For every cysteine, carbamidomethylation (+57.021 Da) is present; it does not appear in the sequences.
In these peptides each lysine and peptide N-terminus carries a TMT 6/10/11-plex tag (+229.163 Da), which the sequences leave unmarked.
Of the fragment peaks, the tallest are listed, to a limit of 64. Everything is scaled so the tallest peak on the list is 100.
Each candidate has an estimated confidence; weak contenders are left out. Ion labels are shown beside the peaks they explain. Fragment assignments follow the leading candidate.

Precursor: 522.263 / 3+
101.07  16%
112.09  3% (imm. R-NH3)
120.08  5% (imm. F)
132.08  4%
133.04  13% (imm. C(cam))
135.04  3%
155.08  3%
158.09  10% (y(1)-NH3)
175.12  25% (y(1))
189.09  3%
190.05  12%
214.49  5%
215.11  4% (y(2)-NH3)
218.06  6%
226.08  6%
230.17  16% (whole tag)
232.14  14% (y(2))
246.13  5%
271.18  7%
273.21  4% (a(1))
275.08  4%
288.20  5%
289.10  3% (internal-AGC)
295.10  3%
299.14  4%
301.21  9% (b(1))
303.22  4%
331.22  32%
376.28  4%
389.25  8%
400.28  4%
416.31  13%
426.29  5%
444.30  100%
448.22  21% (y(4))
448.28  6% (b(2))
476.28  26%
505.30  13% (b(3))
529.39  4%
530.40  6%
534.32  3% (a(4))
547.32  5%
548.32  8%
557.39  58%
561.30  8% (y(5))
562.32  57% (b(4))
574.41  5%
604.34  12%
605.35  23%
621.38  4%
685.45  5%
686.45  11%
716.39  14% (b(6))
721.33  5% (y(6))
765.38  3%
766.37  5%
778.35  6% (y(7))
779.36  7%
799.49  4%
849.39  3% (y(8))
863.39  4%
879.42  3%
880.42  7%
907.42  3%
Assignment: AFGGPGAGCISEGR (secure)
Mods: only the fixed ones | Elemental formula: C63[13C]4H106N19[15N]O21S | Monoisotopic mass: 1563.7667 Da | Matched intensity: 34% | Backbone bonds with an ion: 11 of 13 | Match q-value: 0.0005 | Taxon: Homo sapiens | Measured neutral mass: 1563.767 Da | Residues the ladder does not order: P5-G6, S11-E12

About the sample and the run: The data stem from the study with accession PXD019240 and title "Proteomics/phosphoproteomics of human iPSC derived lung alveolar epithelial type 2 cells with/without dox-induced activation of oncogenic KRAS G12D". The sample originates from Homo sapiens. Sample conditions: strain: iPSC line with NKX2-1 GFP and SFTPC tdTomato reporters; material: iPSC-derived alveolar epithelial type 2 cells; genotype: doxycycline-inducible KRAS G12D in AAVS1; extract: whole proteome; tmt mix: doxycycline vs vehicle. The protein sample was treated with trypsin for digestion. MS instrument: Q Exactive HF-X. Fragments with a clear isotope pattern were recalculated as singly charged ions.